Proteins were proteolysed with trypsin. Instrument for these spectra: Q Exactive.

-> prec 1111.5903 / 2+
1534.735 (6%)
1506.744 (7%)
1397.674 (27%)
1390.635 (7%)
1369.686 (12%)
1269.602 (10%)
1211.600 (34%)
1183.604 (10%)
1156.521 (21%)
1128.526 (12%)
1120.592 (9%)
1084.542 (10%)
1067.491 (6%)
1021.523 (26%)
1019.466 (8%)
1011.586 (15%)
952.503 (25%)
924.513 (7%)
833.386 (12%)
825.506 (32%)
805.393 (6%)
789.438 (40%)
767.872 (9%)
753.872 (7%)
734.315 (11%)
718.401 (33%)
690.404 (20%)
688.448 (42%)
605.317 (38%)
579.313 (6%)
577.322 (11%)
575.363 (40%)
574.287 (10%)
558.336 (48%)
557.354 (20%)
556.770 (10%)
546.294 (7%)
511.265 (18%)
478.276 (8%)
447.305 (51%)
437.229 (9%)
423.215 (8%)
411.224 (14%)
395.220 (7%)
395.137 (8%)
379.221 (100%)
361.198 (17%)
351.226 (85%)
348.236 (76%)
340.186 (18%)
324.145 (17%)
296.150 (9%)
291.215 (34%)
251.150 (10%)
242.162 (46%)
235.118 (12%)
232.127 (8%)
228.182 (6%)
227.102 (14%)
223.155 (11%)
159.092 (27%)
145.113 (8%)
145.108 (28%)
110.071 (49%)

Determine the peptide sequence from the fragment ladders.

The precursor at m/z 1111.5903 with charge 2+ has a neutral mass of 2221.166 Da.

y ions read from the C-terminal end; the starting point is water plus a proton (19.018):
y1 291.215: +272.197 = K(+144.10)
y2 348.236: +57.021 = G
y3 447.305: +99.069 = V
y4 575.363: +128.058 = Q
y5 688.448: +113.085 = L/I
y6 825.506: +137.058 = H
y7 1011.586: +186.080 = W
Subtract the last y ion from the whole peptide (MH+): 1210.59 = an unread stretch

We read the b series from the N-terminus, starting from a proton (1.007):
b1 242.162: +241.155 = P with the terminal +144.10
b2 379.221: +137.059 = H
b4 605.317: +226.096 = tentatively E + P, order unknown
b5 718.401: +113.084 = L/I
b6 789.438: +71.037 = A
b7 952.503: +163.065 = Y
b9 1211.600: +259.097 = tentatively C(+57.02) + V, or M + Q, order unknown
b10 1397.674: +186.074 = W
b11 1534.735: +137.061 = H

These steps get as far as [+144.1021]-PH[226.096]LAY[259.097]WHLQVGK[+144.1021], leaving the gaps open. L is written for L/I.

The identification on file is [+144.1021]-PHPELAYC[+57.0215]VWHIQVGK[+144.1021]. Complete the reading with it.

226.096: PE, 226.095 by calculation
259.097: C[+57.0215]V, 259.099 by calculation
Calculated mass 2221.171 Da; observed 2221.166 Da.

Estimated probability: 99%
Ion assignments:
H immonium 110.071
intact tag 145.108
W immonium 159.092
int HI-CO 223.155
int PE 227.102
int HP 235.118
b1 242.162
int HI 251.150
y1 291.215
int WH-CO 296.150
int WH 324.145
int PEL 340.186
y2 348.236
a2 351.226
b2 379.221
int AYC[+57.0215] 395.137
int PELA 411.224
int VWH 423.215
int WHI 437.229
y3 447.305
int HIQV 478.276
b8++ 556.770
y4-H2O 557.354
y4-NH3 558.336
int PELAY 574.287
y4 575.363
a4 577.322
b4 605.317
y5 688.448
a5 690.404
b5 718.401
int PELAYC[+57.0215] 734.315
b11++ 767.872
b6 789.438
y6 825.506
b7 952.503
y7 1011.586
a9 1183.604
b9 1211.600
a10 1369.686
b10 1397.674
a11 1506.744
b11 1534.735